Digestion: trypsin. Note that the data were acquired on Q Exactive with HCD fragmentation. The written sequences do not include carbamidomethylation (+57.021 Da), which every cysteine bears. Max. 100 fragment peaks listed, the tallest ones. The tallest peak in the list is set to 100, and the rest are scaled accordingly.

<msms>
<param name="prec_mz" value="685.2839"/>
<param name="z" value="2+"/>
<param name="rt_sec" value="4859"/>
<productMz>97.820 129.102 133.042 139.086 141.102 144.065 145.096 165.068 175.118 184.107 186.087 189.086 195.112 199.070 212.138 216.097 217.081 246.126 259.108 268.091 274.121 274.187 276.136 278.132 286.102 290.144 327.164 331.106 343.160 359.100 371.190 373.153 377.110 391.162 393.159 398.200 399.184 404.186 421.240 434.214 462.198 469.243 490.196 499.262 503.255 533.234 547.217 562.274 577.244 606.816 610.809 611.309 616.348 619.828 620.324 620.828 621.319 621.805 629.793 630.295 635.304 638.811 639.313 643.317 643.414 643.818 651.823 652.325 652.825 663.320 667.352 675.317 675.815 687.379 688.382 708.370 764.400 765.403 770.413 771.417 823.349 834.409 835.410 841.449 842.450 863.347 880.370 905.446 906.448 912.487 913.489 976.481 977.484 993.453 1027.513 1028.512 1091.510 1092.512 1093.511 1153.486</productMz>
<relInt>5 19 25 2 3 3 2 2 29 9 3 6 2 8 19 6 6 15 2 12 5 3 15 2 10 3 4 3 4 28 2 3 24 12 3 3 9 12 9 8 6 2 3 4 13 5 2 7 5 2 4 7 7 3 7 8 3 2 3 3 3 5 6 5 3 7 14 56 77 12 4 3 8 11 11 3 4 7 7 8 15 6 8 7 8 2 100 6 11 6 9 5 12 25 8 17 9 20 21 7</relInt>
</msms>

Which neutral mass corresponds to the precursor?
Multiplying (m/z − 1.00728) by 2 gives a neutral mass of 1368.553 Da.

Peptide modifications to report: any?
No.

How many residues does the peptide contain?
11 residues long.

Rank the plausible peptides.
DTCIGCTQCVR
Estimated probability: 99%
Lower-ranked matches: n/a

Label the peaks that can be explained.
m/z 133.042: immonium C(cam)
m/z 175.118: y1+
m/z 189.086: a2+
m/z 199.070: b2-H2O+
m/z 217.081: b2+
m/z 274.187: y2+
m/z 359.100: b3-H2O+
m/z 377.110: b3+
m/z 434.214: y3+
m/z 462.198: a4+
m/z 490.196: b4+
m/z 547.217: b5+
m/z 562.274: y4+
m/z 577.244: y9++
m/z 663.320: y5+
m/z 823.349: y6+
m/z 863.347: y7-NH3+
m/z 880.370: y7+
m/z 993.453: y8+
m/z 1153.486: y9+

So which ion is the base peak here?
m/z 880.370 corresponds to y7+, i.e. the last 7 residues (GCTQCVR), charge 1+.